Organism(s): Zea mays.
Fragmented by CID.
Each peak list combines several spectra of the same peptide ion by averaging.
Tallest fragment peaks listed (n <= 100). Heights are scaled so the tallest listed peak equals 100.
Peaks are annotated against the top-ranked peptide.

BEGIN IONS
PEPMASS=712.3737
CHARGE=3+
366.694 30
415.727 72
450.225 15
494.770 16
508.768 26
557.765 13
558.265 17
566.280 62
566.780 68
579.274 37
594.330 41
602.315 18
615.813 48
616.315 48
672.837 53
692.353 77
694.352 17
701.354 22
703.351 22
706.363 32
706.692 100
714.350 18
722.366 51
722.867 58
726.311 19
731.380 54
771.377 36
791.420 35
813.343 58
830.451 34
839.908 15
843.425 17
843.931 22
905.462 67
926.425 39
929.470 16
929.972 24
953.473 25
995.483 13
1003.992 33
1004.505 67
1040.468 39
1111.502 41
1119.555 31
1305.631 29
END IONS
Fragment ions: 450.225: y4, 579.274: y5, 692.353: y6, 791.420: y7, 905.462: y8, 1119.555: y10, 1305.631: y11, 771.377: y13++, 839.908: y14++, 953.473: y16++, 1003.992: y17++, 594.330: b5, 731.380: b6, 830.451: b7, 415.727: b7++, 508.768: b8++, 566.280: b9++, 615.813: b10++, 672.837: b11++, 722.366: b12++, 843.425: b14++, 929.470: b16++, 995.483: y17-NH3++, 714.350: b6-NH3, 557.765: b9-NH3++, 706.363: parent-H2O+++, 706.692: parent-NH3+++, 558.265: b9-NH3++ 13C, 566.780: b9++ 13C, 616.315: b10++ 13C, 722.867: b12++ 13C, 843.931: b14++ 13C, 929.972: b16++ 13C, 1004.505: y17++ 13C
Candidate sequences:
1) KTNLHHVWDVNVIETAMK (near certain, 99%)
Modified residues: none | Molecular formula: C95H151N27O27S | Calculated monoisotopic mass: 2134.0993 Da | Intensity explained: 81% | Bond coverage: 14 of 17